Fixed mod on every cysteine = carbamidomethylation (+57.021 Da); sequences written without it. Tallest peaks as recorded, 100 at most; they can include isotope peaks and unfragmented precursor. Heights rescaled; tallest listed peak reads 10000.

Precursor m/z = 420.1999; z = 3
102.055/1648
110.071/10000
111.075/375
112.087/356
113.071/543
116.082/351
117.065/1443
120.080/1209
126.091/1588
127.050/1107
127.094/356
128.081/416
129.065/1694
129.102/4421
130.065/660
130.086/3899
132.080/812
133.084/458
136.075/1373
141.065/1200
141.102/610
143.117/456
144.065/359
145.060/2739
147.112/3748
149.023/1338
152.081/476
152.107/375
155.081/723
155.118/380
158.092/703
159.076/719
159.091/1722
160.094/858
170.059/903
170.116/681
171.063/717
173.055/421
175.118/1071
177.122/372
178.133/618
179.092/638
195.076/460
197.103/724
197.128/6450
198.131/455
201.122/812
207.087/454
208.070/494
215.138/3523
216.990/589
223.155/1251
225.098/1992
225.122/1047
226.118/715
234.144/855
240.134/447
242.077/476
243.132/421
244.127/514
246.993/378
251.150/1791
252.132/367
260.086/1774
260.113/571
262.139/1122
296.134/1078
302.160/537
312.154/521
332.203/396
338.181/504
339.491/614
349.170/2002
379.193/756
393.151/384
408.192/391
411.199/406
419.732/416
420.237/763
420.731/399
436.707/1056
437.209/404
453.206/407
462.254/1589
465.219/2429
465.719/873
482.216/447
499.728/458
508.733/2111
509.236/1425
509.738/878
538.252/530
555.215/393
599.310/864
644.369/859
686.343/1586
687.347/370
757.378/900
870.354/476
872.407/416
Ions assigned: y1 147.112; y2 262.139; y3 349.170; y4 462.254; y5 599.310; y6 686.343; y7 757.378; y7^2 379.193; y8 872.407; y8^2 436.707; y9^2 465.219; y10^2 508.733; y10^3 339.491; b2 243.132; y1-H2O 129.102; y1-NH3 130.086; y2-H2O 244.127; y10-H2O^2 499.728; b2-H2O 225.122; b3-H2O 312.154; a1 102.055; a2 215.138; int SGD-H2O 242.077; int SGD 260.086; int ASH 296.134; int SHL 338.181; int HLSD 453.206; H immonium 110.071; H immonium iso1 111.075; y8^2 iso1 437.209; y9^2 iso1 465.719; y10^2 iso1 509.236; y10^2 iso2 509.738; y6 iso1 687.347
Proposed peptide: ELSGDASHLSDK, 99%
Precursor error: -4.6 ppm | Share of listed intensity explained: 49% | Bonds covered: 10 of 11 | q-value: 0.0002 | Protein: Phosphoglycerate mutase family protein (Bm6322, A0A4E9FJB8) | Protein's organism: Brugia malayi

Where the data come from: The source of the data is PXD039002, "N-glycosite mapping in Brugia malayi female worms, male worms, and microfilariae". This one is from Brugia malayi. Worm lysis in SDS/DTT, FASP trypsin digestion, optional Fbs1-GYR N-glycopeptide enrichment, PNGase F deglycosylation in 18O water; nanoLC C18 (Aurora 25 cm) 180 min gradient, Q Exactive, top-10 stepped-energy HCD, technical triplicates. Recorded for this sample: material: microfilariae; time: microfilariae; treatment: PNGase F deglycosylation in 18O water; extract: total tryptic peptides (no enrichment). Protease for the digest: trypsin. Tandem mass spectra were obtained on Q Exactive by means of HCD fragmentation.